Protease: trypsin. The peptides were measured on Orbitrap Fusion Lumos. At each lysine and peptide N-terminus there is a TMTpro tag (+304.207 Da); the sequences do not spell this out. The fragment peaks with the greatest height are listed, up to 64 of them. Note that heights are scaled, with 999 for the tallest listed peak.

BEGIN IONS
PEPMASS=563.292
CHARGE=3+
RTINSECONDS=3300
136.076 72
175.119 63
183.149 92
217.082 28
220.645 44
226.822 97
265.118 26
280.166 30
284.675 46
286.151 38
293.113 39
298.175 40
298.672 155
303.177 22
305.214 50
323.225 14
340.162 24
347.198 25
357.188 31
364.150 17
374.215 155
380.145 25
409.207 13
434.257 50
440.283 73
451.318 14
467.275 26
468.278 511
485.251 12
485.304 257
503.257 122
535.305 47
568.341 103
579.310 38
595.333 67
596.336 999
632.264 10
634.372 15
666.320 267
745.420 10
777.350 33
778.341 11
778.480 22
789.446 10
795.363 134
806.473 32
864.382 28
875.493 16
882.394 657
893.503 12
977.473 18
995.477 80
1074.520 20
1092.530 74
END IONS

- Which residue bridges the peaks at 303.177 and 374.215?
  gap=71.038; residue=alanine (A); residue mass=71.037

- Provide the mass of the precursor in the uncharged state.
  That works out to 1686.854 Da: (m/z − 1.00728) × 3.

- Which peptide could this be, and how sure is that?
  YQPLSEYEAQR
Probability correct: 0.99
Other contenders: none

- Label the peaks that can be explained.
  596.336 is b2, 882.394 is y7, 468.278 is b1, 666.320 is y5, 374.215 is y3, 795.363 is y6, 503.257 is y4, 568.341 is a2, 995.477 is y8, 1092.530 is y9, 440.283 is a1, 136.076 is immonium Y, 175.119 is y1, 305.214 is cleaved tag, 298.175 is internal PLS, 293.113 is internal EY, 286.151 is y2-NH3, 579.310 is b2-NH3, 777.350 is y6-H2O, 806.473 is b4, 357.188 is y3-NH3, 280.166 is internal PLS-H2O, 217.082 is internal SE, 864.382 is y7-H2O, 265.118 is internal EY-CO, 380.145 is internal SEY, 303.177 is y2, 778.480 is a4, 1074.520 is y9-H2O, 977.473 is y8-H2O, 364.150 is internal YEA, 875.493 is b5-H2O, 485.251 is y4-H2O, 893.503 is b5, 778.341 is y6-NH3, 789.446 is b4-NH3